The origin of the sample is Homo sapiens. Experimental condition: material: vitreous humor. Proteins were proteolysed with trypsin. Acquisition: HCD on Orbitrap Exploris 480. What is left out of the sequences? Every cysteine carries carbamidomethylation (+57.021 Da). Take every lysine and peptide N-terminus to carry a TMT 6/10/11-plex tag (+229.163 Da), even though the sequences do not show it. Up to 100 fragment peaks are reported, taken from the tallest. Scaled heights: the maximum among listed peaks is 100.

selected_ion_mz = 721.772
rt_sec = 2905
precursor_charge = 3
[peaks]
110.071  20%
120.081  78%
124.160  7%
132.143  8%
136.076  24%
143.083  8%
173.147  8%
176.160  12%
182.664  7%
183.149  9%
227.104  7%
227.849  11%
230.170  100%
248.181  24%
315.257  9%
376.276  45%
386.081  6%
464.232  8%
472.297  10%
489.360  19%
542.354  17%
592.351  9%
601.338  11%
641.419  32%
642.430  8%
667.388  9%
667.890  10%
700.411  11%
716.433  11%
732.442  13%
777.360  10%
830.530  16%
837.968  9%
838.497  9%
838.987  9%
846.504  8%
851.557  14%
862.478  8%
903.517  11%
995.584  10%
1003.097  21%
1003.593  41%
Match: IEEVFKEVQNLK (firm)
Chemical formula: C91[13C]12H170N19[15N]3O27; Calculated mass: 2162.2919 Da; Share of listed intensity explained: 49%; Backbone bonds with an ion: 6 of 11; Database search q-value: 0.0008; Order not shown by the fragments: I1-E2, F5-E7, V8-N10
Assigned peaks:
y1: 376.276
y2: 489.360
y5: 830.530
y8²⁺: 732.442
y10²⁺: 846.504
b2: 472.297
b3: 601.338
b4: 700.411
b7²⁺: 667.388
b10²⁺: 837.968
a1: 315.257
immonium F: 120.081
whole tag: 230.170
b7²⁺+i: 667.890